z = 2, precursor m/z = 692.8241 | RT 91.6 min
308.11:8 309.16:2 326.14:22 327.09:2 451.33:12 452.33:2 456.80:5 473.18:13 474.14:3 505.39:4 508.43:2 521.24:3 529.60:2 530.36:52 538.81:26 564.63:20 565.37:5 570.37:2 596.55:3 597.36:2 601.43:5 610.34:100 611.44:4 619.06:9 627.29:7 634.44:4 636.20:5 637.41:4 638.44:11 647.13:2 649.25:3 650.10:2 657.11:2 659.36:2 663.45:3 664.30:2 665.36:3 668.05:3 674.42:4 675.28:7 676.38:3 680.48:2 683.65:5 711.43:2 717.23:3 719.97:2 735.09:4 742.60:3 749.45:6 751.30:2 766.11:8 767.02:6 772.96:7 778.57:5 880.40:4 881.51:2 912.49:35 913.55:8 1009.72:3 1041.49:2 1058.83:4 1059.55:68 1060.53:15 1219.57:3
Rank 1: [TMTpro]-TVEDYFC[Carbamidomethyl]F
Chance of being right: 99%
Other possibilities: n/a
Modifications: a TMTpro tag on the N-terminus and carbamidomethylation on C7
Chemical formula: C58[13C]7H90N10[15N]2O19S
Theoretical neutral mass: 1383.6341 Da
Precursor error: -0.4 ppm
Explained intensity: 36%
Backbone bonds with an ion: 6 of 7
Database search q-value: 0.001
Protein: General transcription factor II-I (GTF2I, P78347)
Protein's organism: Homo sapiens
Neutral mass: 1383.634 Da
Stretches of unproven order: T1-V2
Fragment matches:
y2	326.14
y3	473.18
y4	636.20
y5	751.30
y6	880.40
b2	505.39
b3	634.44
b4	749.45
b5	912.49
b6	1059.55
b7	1219.57
y2-H2O	308.11
b6-H2O	1041.49
y3 isotope	474.14
y6 isotope	881.51
b5 isotope	913.55
b6 isotope	1060.53

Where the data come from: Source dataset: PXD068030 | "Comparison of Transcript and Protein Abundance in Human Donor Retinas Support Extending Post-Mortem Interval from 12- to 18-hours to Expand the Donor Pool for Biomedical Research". The biological source of the sample is Homo sapiens. Digestion enzyme: trypsin. Which instrument and fragmentation? Orbitrap Eclipse and CID. The fragment scans are low resolution (about ±0.5 m/z).